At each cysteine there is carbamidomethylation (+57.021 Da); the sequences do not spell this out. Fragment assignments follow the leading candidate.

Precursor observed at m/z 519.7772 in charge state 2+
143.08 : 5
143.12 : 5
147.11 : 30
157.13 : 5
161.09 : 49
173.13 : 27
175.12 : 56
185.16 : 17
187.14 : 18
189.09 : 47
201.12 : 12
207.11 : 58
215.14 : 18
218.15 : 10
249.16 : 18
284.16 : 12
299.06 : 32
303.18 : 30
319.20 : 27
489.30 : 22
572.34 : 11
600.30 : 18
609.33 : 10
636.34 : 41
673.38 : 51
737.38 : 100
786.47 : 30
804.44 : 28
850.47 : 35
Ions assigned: y1 +K at 147.11; y2 +A at 218.15; y3 +T at 319.20; y5 +GL at 489.30; y6 +M(+15.99) at 636.34; y7 +T at 737.38; y8 +L at 850.47; b2 +TS at 189.09; y2-NH3 at 201.12; y6-CH4SO at 572.34; y7-CH4SO at 673.38; y8-CH4SO at 786.47; b3-H2O at 284.16; a2 at 161.09; int LT-CO at 187.14; int LT at 215.14
Candidates:
  TSLTM(+15.99)GLTAK - 99%
Modified residues: oxidation on M5
Molecular formula: C43H79N11O16S
Monoisotopic mass: 1037.5427 Da
Intensity explained: 63%
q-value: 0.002
Precursor neutral mass: 1037.540 Da
Order not fixed by the main ion series: T1-S2, G6-L7

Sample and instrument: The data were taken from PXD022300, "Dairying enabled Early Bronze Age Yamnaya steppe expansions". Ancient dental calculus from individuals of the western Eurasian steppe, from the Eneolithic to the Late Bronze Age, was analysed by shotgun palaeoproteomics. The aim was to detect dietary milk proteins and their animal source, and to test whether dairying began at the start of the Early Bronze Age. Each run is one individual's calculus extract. Experimental condition: organism: Homo sapiens; material: dental calculus (ancient). Proteolytic enzyme: trypsin. The instrument used was Q Exactive HF.